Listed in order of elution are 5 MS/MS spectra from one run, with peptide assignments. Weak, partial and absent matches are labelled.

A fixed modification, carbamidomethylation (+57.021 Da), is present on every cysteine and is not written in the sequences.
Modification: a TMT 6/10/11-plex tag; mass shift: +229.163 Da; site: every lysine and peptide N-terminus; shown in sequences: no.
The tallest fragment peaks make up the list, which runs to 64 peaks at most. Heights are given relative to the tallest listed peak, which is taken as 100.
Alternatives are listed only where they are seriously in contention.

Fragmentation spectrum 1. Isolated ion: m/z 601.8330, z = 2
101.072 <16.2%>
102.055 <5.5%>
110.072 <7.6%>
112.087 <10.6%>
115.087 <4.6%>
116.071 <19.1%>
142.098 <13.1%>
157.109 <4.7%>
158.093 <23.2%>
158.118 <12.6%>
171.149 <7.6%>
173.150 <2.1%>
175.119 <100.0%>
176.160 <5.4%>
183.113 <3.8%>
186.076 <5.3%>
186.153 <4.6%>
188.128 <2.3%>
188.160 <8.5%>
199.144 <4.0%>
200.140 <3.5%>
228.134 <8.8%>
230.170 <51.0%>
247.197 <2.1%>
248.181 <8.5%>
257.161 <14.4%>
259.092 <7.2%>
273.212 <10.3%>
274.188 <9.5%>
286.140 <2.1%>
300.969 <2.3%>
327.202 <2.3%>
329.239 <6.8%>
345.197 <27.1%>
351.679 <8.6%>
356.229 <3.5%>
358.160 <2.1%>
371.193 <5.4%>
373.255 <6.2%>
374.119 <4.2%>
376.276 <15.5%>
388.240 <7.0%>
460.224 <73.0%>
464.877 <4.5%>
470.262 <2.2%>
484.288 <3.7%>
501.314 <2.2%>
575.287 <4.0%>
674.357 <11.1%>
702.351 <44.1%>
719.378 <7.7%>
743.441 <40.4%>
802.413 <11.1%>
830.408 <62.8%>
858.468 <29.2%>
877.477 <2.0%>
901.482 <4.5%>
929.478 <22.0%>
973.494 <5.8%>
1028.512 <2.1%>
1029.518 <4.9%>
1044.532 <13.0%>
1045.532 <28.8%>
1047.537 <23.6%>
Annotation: {"y_1": 175.119, "y_2": 274.188, "y_3": 373.255, "y_4": 501.314, "y_6": 743.441, "y_7": 858.468, "b_1": 345.197, "b_2": 460.224, "b_4": 702.351, "b_5": 830.408, "b_6": 929.478, "y_1-H2O": 157.109, "y_1-NH3": 158.093, "y_2-NH3": 257.161, "y_3-NH3": 356.229, "y_4-NH3": 484.288, "a_3": 575.287, "a_4": 674.357, "a_5": 802.413, "a_6": 901.482, "internal VV-CO": 171.149, "internal VV": 199.144, "internal VQ-CO": 200.140, "internal VQ": 228.134, "internal DE[Methyl]": 259.092, "internal VQV": 327.202, "internal DE[Methyl]V": 358.160, "internal E[Methyl]VQ": 371.193, "internal E[Methyl]VQV": 470.262, "Q immonium": 101.072, "R-NH3 immonium": 112.087, "tag ion": 230.170}
Hits:
1) DDE[Methyl]VQVVR (0.85)
2) something else (0.15)
Elemental formula: C48[13C]4H88N13[15N]O18
Calculated monoisotopic mass: 1201.6506 Da
Bonds covered: 6 of 7

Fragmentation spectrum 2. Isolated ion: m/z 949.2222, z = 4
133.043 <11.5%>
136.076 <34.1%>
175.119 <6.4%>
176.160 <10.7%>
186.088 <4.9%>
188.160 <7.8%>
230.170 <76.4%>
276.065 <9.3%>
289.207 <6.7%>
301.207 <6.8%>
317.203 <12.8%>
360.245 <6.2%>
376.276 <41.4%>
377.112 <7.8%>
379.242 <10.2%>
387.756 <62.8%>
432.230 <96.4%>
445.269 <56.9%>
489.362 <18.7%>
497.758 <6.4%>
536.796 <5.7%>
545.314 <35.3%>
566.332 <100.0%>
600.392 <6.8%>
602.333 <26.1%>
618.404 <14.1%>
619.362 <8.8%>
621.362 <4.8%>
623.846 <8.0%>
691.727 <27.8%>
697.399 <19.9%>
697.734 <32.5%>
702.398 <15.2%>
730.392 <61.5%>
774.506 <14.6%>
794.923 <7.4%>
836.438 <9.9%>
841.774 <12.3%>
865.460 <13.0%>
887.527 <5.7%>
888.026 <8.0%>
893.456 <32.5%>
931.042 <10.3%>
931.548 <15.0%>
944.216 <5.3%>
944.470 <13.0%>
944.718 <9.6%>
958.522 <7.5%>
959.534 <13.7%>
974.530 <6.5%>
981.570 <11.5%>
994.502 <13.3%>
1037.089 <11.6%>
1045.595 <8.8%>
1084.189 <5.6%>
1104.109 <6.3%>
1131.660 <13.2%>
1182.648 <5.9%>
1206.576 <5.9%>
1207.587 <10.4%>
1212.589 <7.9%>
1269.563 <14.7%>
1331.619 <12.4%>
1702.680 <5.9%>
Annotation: {"y_1": 376.276, "y_2": 489.362, "y_3": 618.404, "y_4": 774.506, "y_4^2+": 387.756, "y_5^2+": 445.269, "y_7": 1131.660, "y_7^2+": 566.332, "y_8^2+": 623.846, "y_11^2+": 887.527, "y_12^2+": 931.042, "y_13^2+": 981.570, "y_14^2+": 1045.595, "y_14^3+": 697.399, "y_18^3+": 841.774, "b_1": 317.203, "b_2": 432.230, "b_3": 545.314, "b_4": 602.333, "b_5": 730.392, "b_6": 893.456, "b_7": 994.502, "b_9": 1269.563, "b_13": 1702.680, "y_3-H2O": 600.392, "y_4-NH3^2+": 379.242, "y_14-NH3^2+": 1037.089, "a_1": 289.207, "a_5": 702.398, "a_6": 865.460, "precursor-H2O^4+": 944.216, "precursor-NH3^4+": 944.470, "internal GQ": 186.088, "internal CD": 276.065, "internal TCD": 377.112, "C(cam) immonium": 133.043, "Y immonium": 136.076, "tag ion": 230.170, "y_14^3+ M+1": 697.734, "y_11^2+ M+1": 888.026, "y_12^2+ M+1": 931.548, "precursor-NH3^4+ M+1": 944.718}
Hits:
1) SDIGQYTCDCGTDQTSGKLDIEDREIK isolated at M+2 (0.90)
2) SDIGQYTCDCGTDQ[Deamidated]TSGKLDIEDREIK isolated at M+1 (0.10)
Deamidation and a 13C precursor both add about 1 Da.
Elemental formula: C149[13C]12H262N39[15N]3O58S2
Calculated monoisotopic mass: 3790.8598 Da
Bonds covered: 19 of 26

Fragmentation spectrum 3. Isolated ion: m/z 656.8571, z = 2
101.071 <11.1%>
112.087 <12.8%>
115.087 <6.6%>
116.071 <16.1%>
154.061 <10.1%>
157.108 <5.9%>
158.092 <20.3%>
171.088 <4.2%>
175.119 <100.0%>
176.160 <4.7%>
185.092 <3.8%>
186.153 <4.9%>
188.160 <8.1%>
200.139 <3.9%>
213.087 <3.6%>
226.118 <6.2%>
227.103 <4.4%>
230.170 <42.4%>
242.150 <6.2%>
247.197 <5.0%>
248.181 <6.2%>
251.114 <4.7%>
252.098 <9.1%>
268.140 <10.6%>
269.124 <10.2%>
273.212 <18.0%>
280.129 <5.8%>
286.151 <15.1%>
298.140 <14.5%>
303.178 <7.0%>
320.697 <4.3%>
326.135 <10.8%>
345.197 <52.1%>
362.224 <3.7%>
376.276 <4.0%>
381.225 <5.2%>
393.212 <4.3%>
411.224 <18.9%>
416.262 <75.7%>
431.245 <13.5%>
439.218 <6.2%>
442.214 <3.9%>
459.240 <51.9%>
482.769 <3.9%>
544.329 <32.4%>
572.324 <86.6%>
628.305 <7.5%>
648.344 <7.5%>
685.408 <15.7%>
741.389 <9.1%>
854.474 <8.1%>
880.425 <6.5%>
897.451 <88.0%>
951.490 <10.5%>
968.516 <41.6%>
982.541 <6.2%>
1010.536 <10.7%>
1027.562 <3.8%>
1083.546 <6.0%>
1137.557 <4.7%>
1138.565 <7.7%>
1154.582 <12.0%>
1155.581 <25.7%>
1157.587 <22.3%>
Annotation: {"y_1": 175.119, "y_2": 303.178, "y_3": 416.262, "y_5": 628.305, "y_6": 741.389, "y_7": 854.474, "y_8": 968.516, "b_1": 345.197, "b_2": 459.240, "b_3": 572.324, "b_4": 685.408, "b_6": 897.451, "b_7": 1010.536, "y_1-H2O": 157.108, "y_1-NH3": 158.092, "y_2-NH3": 286.151, "y_8-NH3": 951.490, "b_2-NH3": 442.214, "b_6-NH3": 880.425, "a_2": 431.245, "a_3": 544.329, "a_7": 982.541, "precursor-NH3^2+": 648.344, "internal LQ": 242.150, "internal ID[Dehydrated]D": 326.135, "internal LID[Dehydrated]D": 439.218, "Q immonium": 101.071, "R-NH3 immonium": 112.087, "tag ion": 230.170}
Hits:
1) DNLID[Dehydrated]DLQR (0.45)
2) DNLIDD[Dehydrated]LQR (0.45)
The site of the modification is ambiguous.

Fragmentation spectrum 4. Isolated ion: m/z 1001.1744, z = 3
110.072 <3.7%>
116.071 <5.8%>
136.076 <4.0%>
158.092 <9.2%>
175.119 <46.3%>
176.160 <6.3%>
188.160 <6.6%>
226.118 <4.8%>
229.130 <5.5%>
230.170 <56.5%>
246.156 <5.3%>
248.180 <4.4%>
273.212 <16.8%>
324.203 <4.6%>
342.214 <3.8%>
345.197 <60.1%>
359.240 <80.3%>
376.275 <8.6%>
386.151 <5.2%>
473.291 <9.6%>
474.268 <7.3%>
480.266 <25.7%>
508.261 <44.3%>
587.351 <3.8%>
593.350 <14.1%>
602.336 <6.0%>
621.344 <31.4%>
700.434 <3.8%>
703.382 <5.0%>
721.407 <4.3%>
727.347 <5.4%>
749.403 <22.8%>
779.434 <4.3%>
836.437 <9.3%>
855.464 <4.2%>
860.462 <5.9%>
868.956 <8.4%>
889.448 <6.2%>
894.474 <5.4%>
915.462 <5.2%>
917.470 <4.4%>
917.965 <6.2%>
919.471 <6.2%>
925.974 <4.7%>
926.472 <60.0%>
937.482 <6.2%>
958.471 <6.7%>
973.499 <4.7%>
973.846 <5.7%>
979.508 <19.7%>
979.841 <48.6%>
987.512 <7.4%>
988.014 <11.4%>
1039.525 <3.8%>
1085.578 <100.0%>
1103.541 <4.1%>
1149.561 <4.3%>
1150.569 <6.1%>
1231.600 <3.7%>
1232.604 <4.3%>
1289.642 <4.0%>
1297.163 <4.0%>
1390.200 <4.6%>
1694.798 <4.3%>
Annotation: {"y_1": 175.119, "y_2": 246.156, "y_3": 359.240, "y_4": 474.268, "y_5": 587.351, "y_6": 700.434, "y_7": 860.462, "y_9": 1085.578, "y_11^2+": 779.434, "y_13^2+": 894.474, "b_1": 345.197, "b_2": 508.261, "b_3": 621.344, "b_4": 749.403, "b_5": 836.437, "b_6": 937.482, "b_12^2+": 958.471, "y_1-NH3": 158.092, "y_2-NH3": 229.130, "y_3-NH3": 342.214, "b_6-H2O": 919.471, "b_8-CH4SO": 1149.561, "a_2": 480.266, "a_3": 593.350, "a_4": 721.407, "precursor-CH4SO^3+": 979.508, "internal PQ": 226.118, "internal PQC": 386.151, "internal KD": 473.291, "internal EKD": 602.336, "internal TEKD": 703.382, "internal PQCLLD": 727.347, "Y immonium": 136.076, "tag ion": 230.170, "precursor-CH4SO^3+ M+1": 979.841, "b_8-CH4SO M+1": 1150.569}
Hits:
1) DYIQSTM[Oxidation]ETEKDPQCLLDLAR isolated at M+1 (0.99)
Elemental formula: C122[13C]8H212N30[15N]2O44S2
Calculated monoisotopic mass: 2999.4986 Da
Bonds covered: 16 of 20

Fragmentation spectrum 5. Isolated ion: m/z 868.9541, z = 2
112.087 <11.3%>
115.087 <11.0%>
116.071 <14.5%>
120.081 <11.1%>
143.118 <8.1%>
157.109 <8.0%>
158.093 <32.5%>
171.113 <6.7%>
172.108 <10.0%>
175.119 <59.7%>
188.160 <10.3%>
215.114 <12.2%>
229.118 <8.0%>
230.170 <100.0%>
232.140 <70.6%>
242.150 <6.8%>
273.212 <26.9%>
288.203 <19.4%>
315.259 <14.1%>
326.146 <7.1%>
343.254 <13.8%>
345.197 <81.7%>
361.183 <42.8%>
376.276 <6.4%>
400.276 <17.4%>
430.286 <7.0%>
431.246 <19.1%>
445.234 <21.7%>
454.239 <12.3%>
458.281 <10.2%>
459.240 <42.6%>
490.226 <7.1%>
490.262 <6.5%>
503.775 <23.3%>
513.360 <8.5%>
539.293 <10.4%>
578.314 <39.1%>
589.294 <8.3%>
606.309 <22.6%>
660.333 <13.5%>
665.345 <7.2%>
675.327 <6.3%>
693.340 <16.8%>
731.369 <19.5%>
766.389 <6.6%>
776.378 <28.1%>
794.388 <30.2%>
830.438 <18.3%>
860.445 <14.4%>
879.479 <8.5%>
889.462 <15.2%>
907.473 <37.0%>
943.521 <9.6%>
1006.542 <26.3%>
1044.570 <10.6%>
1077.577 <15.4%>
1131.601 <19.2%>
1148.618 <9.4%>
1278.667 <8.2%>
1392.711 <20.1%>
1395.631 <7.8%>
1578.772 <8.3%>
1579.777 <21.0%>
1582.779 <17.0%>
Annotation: {"y_1": 175.119, "y_2": 232.140, "y_3": 361.183, "y_4": 490.226, "y_5": 589.294, "y_6": 660.333, "y_7": 731.369, "y_8": 830.438, "y_9": 943.521, "y_10": 1044.570, "y_11": 1131.601, "y_12": 1278.667, "y_13": 1392.711, "b_1": 345.197, "b_2": 459.240, "b_3": 606.309, "b_4": 693.340, "b_5": 794.388, "b_6": 907.473, "b_7": 1006.542, "b_8": 1077.577, "b_9": 1148.618, "y_1-H2O": 157.109, "y_1-NH3": 158.093, "y_2-NH3": 215.114, "b_4-H2O": 675.327, "b_5-H2O": 776.378, "b_6-H2O": 889.462, "a_2": 431.246, "a_3": 578.314, "a_4": 665.345, "a_5": 766.389, "a_6": 879.479, "precursor-NH3^2+": 860.445, "internal VA-CO": 143.118, "internal VA": 171.113, "internal VE": 229.118, "internal VAA": 242.150, "R-NH3 immonium": 112.087, "F immonium": 120.081, "tag ion": 230.170}
Hits:
1) DNFSTIVAAVEEGR (0.99)
Elemental formula: C72[13C]4H122N19[15N]O26
Calculated monoisotopic mass: 1735.8944 Da
Bonds covered: 13 of 13
Cleavage: one end was not made by the enzyme

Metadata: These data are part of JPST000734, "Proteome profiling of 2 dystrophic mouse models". Sample from Mus musculus. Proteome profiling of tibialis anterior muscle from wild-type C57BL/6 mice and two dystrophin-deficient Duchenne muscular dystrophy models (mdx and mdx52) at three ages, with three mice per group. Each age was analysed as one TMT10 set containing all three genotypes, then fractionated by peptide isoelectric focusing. The sample: strain: C57BL/6 background; material: tibialis anterior muscle; health: mixed: healthy and Duchenne muscular dystrophy models; time: 80 weeks of age; multiplexed genotypes: wild type, mdx, mdx52 (3 mice each); fraction: IEF fraction 19. The proteins were cleaved with trypsin. Acquisition: HCD on Q Exactive.